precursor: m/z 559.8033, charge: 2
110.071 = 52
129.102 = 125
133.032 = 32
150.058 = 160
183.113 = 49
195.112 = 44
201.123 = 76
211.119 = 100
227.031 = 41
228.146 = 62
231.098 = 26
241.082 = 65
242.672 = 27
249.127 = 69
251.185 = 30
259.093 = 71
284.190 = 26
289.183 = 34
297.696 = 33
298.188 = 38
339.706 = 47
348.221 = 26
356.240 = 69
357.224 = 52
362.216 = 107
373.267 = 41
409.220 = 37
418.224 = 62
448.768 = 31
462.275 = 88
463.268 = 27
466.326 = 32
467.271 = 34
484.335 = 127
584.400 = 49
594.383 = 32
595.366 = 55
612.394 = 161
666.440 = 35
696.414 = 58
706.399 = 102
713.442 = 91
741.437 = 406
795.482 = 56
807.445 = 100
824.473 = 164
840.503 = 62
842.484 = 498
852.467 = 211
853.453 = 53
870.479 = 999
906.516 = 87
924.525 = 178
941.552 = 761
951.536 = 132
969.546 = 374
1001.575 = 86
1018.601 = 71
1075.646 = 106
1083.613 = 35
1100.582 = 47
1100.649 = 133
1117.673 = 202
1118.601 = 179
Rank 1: ARKKQEEVM [0.99]
PTMs: none
Chemical formula: C46H83N15O15S
Calculated monoisotopic mass: 1117.5914 Da
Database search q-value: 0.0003
From protein: Formin-like protein 3 (FMNL3, Q8IVF7)
Neutral mass: 1117.592 Da
Order not fixed by the main ion series: A1-R2
Peak identities: 150.06 (y1), 211.12 (b2-NH3), 228.15 (b2), 231.10 (EE-CO internal), 241.08 (EE-H2O internal), 242.67 (b4^2), 249.13 (y2), 259.09 (EE internal), 297.70 (b5-H2O^2), 298.19 (b5-NH3^2), 356.24 (b3), 362.22 (b6-H2O^2), 466.33 (b4-H2O), 484.34 (b4), 584.40 (a5), 594.38 (b5-H2O), 595.37 (b5-NH3), 612.39 (b5), 713.44 (a6), 741.44 (b6), 842.48 (a7), 852.47 (b7-H2O), 853.45 (b7-NH3), 870.48 (b7), 941.55 (a8), 951.54 (b8-H2O), 969.55 (b8), 1118.60 (precursor)

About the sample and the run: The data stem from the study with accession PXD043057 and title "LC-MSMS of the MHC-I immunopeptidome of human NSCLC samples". This one is from Homo sapiens. Conditions of this sample: material: lung tumor tissue; clinical group: non-small cell lung carcinoma; extract: MHC class I immunoprecipitation (W6/32), eluted peptides. No enzymatic digestion preceded the measurement of these peptides. Spectra were acquired on orbitrap.